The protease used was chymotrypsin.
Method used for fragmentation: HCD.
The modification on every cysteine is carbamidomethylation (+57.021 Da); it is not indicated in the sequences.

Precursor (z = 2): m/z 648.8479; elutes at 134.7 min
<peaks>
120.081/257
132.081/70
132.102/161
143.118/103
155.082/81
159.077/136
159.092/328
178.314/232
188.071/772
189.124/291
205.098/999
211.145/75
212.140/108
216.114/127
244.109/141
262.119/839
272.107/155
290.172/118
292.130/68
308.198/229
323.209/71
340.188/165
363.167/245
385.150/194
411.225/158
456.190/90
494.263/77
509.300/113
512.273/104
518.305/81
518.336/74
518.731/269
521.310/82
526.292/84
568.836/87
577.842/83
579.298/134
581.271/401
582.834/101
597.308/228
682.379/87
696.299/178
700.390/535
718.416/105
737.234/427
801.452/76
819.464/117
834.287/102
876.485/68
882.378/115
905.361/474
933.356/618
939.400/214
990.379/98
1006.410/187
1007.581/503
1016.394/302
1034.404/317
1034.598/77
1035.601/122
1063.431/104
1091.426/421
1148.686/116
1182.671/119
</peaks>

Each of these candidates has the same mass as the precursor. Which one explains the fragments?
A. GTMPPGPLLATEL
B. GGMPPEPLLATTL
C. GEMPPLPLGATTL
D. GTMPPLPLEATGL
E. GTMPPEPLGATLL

D, which is GTMPPLPLEATGL. Matching b and y ions: 3 for A, 1 for B, 1 for C, 7 for D and 3 for E.

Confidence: almost certain
Annotation: 132.10 y1 | 189.12 y2 | 290.17 y3 | 700.39 y7 | 1007.58 y10 | 159.08 b2 | 597.31 b6 | 682.38 y7-H2O | 272.11 b3-H2O | 579.30 b6-H2O | 262.12 a3 | 308.20 PPL internal | 340.19 PLE internal | 411.23 PLEA internal | 512.27 PLEAT internal | 518.34 PPLPL internal